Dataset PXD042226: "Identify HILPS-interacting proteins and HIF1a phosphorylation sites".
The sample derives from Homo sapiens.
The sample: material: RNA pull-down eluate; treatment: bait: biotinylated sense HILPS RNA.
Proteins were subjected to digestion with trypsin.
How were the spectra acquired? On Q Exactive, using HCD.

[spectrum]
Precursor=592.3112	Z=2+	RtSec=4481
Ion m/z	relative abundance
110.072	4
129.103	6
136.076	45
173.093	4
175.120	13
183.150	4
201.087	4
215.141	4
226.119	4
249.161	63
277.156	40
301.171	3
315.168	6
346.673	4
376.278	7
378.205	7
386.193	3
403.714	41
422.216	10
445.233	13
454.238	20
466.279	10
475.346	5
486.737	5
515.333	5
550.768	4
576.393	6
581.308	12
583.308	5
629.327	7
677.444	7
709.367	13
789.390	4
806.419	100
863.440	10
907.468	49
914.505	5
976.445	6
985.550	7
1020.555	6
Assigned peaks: 175.120 y(1) +R, 466.279 y(3) +YK, 581.308 y(4) +D, 709.367 y(5) +Q, 806.419 y(6) +P, 403.714 y(6)++, 907.468 y(7) +T, 454.238 y(7)++, 1020.555 y(8) +L, 277.156 b(2) +YL, 378.205 b(3) +T, 346.673 y(5)-NH3++, 789.390 y(6)-NH3, 445.233 y(7)-H2O++, 249.161 a(2), 583.308 p-H2O++, 215.141 internal LT, 226.119 internal PQ, 136.076 Imm-Y
Peptide call: YLTPQDYKR [99%]
Modifications: none; Formula: C54H82N14O16; Monoisotopic mass: 1182.6033 Da; Explained intensity: 79%; Cleavages seen: 7 of 8; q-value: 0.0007; Organism: Homo sapiens; Precursor neutral mass: 1182.608 Da